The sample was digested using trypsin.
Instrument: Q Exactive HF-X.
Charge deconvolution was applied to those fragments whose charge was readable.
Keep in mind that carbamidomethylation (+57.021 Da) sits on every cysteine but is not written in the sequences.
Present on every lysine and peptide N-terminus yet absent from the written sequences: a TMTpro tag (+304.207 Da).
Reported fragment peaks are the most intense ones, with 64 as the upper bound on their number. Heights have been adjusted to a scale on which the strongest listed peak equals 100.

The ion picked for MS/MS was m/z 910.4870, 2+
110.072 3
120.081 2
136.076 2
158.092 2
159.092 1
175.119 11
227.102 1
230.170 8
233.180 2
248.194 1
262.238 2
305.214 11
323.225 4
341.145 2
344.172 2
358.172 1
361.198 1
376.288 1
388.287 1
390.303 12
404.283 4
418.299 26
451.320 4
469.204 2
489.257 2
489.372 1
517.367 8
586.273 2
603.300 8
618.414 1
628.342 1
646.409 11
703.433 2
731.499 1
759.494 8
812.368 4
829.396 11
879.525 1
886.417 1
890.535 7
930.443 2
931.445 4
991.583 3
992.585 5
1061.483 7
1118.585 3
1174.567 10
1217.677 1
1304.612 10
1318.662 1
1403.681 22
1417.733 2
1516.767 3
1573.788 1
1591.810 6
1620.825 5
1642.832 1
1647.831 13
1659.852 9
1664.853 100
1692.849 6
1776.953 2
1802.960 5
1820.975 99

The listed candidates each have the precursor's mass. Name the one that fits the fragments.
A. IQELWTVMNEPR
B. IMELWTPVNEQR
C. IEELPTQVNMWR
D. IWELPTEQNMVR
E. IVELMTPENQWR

IVELMTPENQWR, option E.

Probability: 0.99
Peak labels:
158.092  y1-NH3
159.092  imm W
175.119  y1
305.214  cleaved tag
341.145  PEN internal
344.172  y2-NH3
361.198  y2
390.303  a1
418.299  b1
469.204  PENQ internal
489.257  y3
489.372  a2
517.367  b2
586.273  y4-NH3
603.300  y4
618.414  a3
646.409  b3
731.499  a4
759.494  b4
812.368  y6-NH3
829.396  y6
890.535  b5
930.443  y7
991.583  b6
1061.483  y8
1174.567  y9
1217.677  b8